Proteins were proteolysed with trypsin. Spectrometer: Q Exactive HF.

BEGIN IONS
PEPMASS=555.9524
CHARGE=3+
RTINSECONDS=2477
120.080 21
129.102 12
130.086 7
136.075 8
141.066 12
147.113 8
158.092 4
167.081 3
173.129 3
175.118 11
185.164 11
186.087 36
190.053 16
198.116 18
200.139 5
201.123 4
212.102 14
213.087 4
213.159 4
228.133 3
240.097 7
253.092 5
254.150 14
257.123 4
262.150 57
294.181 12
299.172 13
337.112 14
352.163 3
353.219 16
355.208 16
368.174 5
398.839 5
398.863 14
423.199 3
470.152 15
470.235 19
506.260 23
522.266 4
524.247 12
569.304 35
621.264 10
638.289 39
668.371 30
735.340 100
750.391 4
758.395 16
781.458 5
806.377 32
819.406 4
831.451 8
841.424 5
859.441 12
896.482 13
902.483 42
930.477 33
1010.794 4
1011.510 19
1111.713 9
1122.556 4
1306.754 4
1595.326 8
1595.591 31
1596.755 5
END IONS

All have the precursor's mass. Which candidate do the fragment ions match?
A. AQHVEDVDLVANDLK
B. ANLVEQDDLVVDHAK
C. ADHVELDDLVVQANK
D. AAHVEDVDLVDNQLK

B

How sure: 99%
Peak identities:
- 129.102: y1-H2O
- 130.086: y1-NH3
- 147.113: y1
- 158.092: a2
- 186.087: b2
- 200.139: y2-H2O
- 201.123: y2-NH3
- 299.172: b3
- 352.163: internal VDH
- 355.208: y3
- 423.199: internal VDHA
- 470.235: y4
- 506.260: y9^2
- 569.304: y5
- 668.371: y6
- 781.458: y7
- 896.482: y8
- 1011.510: y9